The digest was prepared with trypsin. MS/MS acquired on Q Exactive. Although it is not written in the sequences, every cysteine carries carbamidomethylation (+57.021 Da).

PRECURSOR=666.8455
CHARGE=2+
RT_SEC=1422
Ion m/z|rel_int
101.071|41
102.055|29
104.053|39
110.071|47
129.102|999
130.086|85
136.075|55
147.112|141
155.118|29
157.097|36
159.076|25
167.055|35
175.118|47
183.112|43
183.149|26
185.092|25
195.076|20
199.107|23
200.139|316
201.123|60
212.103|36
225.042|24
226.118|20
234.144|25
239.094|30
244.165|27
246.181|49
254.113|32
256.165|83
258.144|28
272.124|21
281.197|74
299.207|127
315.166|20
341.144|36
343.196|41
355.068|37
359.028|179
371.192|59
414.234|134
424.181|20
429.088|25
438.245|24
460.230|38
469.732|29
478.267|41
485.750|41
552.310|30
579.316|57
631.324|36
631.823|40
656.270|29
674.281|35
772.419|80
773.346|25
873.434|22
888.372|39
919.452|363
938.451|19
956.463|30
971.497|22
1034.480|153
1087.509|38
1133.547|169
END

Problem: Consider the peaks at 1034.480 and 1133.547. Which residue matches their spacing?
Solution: A gap of 99.067 fits valine (V), residue mass 99.068.

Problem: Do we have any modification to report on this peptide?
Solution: None.

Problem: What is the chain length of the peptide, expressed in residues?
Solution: Residue count: 12.

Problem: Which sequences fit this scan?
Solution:
1. AKVDPNETTMVK: 0.99

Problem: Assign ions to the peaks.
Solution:
y1: 147.112
y2: 246.181
y4: 478.267
y5: 579.316
y8: 919.452
y8++: 460.230
y9: 1034.480
y10: 1133.547
y11++: 631.324
b2: 200.139
b3: 299.207
b4: 414.234
b9: 956.463
b10: 1087.509
y1-H2O: 129.102
y1-NH3: 130.086
b2-NH3: 183.112
b3-H2O: 281.197
b9-H2O: 938.451
b9-H2O++: 469.732
PN internal: 212.103
PNE internal: 341.144
KVD internal: 343.196
PNETTM internal: 674.281
imm(E): 102.055
imm(M): 104.053
y11++ M+1: 631.823